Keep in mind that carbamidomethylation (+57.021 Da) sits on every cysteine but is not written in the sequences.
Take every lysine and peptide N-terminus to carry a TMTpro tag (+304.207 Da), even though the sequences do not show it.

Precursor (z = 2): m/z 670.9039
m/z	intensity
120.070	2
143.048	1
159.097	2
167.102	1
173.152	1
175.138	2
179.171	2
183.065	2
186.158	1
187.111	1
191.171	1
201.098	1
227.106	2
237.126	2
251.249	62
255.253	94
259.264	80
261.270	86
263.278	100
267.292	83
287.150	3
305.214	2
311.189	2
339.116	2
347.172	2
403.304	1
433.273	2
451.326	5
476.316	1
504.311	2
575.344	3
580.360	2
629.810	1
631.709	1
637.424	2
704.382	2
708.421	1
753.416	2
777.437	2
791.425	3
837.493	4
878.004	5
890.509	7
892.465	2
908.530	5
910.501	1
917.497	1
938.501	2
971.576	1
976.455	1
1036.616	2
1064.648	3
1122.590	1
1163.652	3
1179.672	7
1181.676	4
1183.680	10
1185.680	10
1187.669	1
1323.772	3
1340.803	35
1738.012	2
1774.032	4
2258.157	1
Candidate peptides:
#1 QAAESVK - 0.90
Modifications: only the fixed ones
Molecular formula: C46[13C]14H103N11[15N]4O18
Monoisotopic mass: 1339.7957 Da
Error: -1.8 ppm
Intensity explained: 11%
Bond coverage: 6 of 6
Observed mass: 1339.793 Da
Residues the ladder does not order: none
Fragment annotation: 305.214 = cleaved tag, 433.273 = b1, 451.326 = y1, 476.316 = a2, 504.311 = b2, 575.344 = b3, 637.424 = y3, 704.382 = b4, 791.425 = b5, 837.493 = y5, 890.509 = y6-H2O, 908.530 = y6, 1340.803 = p

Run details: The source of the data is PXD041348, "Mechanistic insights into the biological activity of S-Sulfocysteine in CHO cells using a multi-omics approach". The analysed material came from Cricetulus griseus. Sample details: run type: fraction series; strain: CHO-K1 GS; material: cells; extract: tryptic peptides, high pH reversed-phase fraction; fraction: fraction 2. enzyme=trypsin. Analysis was carried out on timsTOF Pro.